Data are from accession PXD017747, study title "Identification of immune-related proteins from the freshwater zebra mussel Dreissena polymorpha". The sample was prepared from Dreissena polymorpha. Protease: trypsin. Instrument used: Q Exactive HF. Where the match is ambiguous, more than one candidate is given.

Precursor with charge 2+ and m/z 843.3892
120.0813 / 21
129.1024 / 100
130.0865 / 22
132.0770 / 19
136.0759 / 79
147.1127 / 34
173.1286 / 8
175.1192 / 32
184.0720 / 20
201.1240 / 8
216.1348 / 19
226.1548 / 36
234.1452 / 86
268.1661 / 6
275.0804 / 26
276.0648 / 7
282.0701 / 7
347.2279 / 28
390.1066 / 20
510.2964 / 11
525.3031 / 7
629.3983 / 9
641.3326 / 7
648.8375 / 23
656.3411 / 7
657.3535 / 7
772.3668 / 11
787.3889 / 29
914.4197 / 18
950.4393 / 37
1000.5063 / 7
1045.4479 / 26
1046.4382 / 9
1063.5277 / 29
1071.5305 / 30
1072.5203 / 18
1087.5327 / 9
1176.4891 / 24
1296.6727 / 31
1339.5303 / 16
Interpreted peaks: 129.10 = y(1)-H2O, 130.09 = y(1)-NH3, 136.08 = immonium Y, 147.11 = y(1), 173.13 = int. IS-CO, 201.12 = int. IS, 216.13 = y(2)-H2O, 226.15 = int. PK, 234.15 = y(2), 275.08 = b(2), 276.06 = int. C[Carbamidomethyl]D, 347.23 = y(3), 390.11 = b(3), 510.30 = y(4), 525.30 = int. PKGEL, 641.33 = y(5), 648.84 = y(11)++, 656.34 = int. PKGELM, 772.37 = y(6), 914.42 = b(8), 1045.45 = b(9), 1071.53 = y(9), 1176.49 = b(10), 1296.67 = y(11), 1339.53 = b(11)
Best hit: NC[Carbamidomethyl]DPKGELMMYISK [99%]
PTMs: carbamidomethylation on C2
Elemental formula: C71H116N18O23S3
Precursor mass error: +0.9 ppm
Share of listed intensity explained: 73%
Backbone bonds with an ion: 9 of 13
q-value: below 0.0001
Precursor neutral mass: 1684.764 Da
Stretches of unproven order: N1-C2, P4-K5, G6-L8